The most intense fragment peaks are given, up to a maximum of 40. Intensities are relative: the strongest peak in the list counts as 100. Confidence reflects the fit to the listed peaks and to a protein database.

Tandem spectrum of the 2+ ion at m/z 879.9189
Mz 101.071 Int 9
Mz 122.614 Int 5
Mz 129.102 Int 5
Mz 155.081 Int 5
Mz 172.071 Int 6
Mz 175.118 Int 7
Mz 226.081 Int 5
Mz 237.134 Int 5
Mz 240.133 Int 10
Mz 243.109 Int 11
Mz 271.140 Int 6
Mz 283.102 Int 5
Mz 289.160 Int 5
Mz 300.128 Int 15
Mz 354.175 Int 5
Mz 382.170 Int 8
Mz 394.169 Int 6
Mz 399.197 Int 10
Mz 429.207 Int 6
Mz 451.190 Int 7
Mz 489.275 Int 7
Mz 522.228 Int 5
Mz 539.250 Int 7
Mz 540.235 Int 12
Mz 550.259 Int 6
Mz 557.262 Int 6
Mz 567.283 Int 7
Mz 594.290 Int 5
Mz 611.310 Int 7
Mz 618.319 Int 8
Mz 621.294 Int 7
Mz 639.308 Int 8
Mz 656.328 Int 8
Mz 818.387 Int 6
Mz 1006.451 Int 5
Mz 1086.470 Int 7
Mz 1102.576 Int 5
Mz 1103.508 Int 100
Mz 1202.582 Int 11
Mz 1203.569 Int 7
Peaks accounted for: y1 175.118, y2 289.160, y4 489.275, y5 618.319, y7 818.387, y9 1006.451, y10 1103.508, y11 1202.582, b5 429.207, b6 557.262, b7 656.328, y10-NH3 1086.470, b3-H2O 240.133, b6-H2O 539.250, b6-NH3 540.235, b7-NH3 639.308, int PG 155.081, int GN 172.071, int NQ 243.109, int VGN 271.140, int GNQ 300.128, int VGNQ 399.197, imm Q 101.071
Likeliest peptide: ASVGNQVPGMAEESINR - 0.99
Modifications: none | Theoretical neutral mass: 1757.8366 Da | Error: -7.6 ppm | Intensity explained: 74% | Precursor neutral mass: 1757.823 Da | Stretches of unproven order: A1-N5, G9-M10, A11-E12, S14-I15

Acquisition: The proteins had been digested by trypsin. Instrument: Q Exactive (fragmentation by HCD).